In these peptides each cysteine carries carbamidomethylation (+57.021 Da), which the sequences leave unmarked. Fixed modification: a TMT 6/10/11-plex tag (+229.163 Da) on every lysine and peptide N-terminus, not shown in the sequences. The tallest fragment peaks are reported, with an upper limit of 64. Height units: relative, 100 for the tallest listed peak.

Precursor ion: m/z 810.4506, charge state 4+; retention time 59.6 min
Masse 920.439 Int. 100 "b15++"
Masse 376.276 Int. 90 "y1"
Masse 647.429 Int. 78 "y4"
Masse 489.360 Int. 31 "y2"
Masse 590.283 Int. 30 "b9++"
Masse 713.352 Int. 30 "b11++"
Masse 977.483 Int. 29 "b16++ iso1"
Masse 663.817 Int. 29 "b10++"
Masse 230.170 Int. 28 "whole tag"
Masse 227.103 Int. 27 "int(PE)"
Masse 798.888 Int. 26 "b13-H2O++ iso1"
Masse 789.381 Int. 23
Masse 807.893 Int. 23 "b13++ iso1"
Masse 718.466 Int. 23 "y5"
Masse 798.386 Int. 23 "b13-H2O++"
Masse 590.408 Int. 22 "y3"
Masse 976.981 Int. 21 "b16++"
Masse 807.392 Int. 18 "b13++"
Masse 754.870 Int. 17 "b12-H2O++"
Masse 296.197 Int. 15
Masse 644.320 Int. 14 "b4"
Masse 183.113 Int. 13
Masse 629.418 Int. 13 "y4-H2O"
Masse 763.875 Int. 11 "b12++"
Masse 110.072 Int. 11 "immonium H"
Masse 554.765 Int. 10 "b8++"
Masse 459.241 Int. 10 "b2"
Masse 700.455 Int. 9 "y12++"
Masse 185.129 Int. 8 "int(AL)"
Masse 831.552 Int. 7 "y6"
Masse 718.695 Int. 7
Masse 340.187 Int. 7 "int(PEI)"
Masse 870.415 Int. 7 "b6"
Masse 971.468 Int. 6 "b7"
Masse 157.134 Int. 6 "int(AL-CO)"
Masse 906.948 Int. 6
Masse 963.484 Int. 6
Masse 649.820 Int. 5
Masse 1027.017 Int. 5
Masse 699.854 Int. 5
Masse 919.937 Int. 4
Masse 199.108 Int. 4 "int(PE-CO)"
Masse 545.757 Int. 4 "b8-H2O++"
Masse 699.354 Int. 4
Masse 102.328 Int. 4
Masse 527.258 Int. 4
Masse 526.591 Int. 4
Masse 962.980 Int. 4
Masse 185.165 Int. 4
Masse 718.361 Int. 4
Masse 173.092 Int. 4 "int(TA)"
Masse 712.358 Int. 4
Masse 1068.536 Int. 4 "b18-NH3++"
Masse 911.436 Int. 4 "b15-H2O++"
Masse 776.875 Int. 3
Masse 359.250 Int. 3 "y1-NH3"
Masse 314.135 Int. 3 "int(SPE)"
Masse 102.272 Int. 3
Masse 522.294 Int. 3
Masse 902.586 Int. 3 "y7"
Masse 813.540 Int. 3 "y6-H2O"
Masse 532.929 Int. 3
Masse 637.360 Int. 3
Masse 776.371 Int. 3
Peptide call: NDANPETHAFVTSPEIVTALAIAGTLK
Confidence: 99%
Mods: only the fixed ones
Molecular formula: C139[13C]8H238N34[15N]2O45
Calculated mass: 3237.7651 Da
Bond coverage: 19 of 26
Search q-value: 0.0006
From protein: Aconitate hydratase, mitochondrial (Aco2, Q99KI0)
Protein positions: 480-506
Precursor neutral mass: 3237.773 Da
Residues whose order the peaks leave open: N1-D2, A3-N4, P5-E6, P14-E15, V17-L20

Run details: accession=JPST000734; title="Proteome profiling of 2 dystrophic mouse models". Origin (species): Mus musculus. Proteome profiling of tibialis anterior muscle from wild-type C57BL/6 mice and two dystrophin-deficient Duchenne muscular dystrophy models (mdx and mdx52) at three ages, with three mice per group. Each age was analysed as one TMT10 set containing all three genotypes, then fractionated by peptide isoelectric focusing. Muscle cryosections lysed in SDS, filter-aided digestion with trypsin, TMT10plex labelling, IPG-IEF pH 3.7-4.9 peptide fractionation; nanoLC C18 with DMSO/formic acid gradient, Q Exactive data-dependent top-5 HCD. Conditions of this sample: strain: C57BL/6 background; material: tibialis anterior muscle; health: mixed: healthy and Duchenne muscular dystrophy models; time: 16 weeks of age; multiplexed genotypes: wild type, mdx, mdx52 (3 mice each); fraction: IEF fraction 52. Enzyme: trypsin. Precursors were fragmented using HCD; instrument: Q Exactive.